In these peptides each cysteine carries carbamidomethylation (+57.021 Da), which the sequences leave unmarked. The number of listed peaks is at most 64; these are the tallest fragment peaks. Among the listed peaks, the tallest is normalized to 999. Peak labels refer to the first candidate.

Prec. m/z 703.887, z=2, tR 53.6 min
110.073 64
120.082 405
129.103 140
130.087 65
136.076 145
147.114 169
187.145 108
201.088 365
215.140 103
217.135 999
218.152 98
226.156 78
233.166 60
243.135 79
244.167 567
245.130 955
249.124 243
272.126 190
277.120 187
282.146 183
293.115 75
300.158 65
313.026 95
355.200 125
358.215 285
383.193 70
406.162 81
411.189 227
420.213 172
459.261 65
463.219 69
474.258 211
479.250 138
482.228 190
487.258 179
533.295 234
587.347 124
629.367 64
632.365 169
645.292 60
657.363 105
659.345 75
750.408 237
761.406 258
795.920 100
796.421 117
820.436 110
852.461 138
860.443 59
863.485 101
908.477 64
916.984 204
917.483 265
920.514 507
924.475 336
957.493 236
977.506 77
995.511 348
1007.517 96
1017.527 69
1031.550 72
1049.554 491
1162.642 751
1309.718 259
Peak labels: 120.082 (imm. F); 129.103 (y1-H2O); 130.087 (y1-NH3); 136.076 (imm. Y); 147.114 (y1); 187.145 (IT-CO internal); 215.140 (IT internal); 217.135 (a2); 226.156 (y2-H2O); 243.135 (LE internal); 244.167 (y2); 245.130 (b2); 282.146 (LEG-H2O internal); 300.158 (LEG internal); 355.200 (y3-H2O); 358.215 (b3); 459.261 (a4); 463.219 (EGLY internal); 474.258 (y4); 487.258 (b4); 587.347 (y5); 629.367 (a6); 657.363 (b6); 750.408 (y6); 820.436 (b7); 863.485 (y7); 920.514 (y8); 1031.550 (y9-H2O); 1049.554 (y9); 1162.642 (y10); 1309.718 (y11)
Putative IDs:
* PFLEGLYITEPK (prob. 0.99)
Monoisotopic mass: 1405.7493 Da | Share of listed intensity explained: 60% | Backbone bonds with an ion: 10 of 11 | Protein match: HAUS augmin-like complex subunit 7 (HAUS7, Q99871) | Residues the ladder does not order: T9-E10

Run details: Taxonomy: Homo sapiens. The experiment used HCD for fragmentation.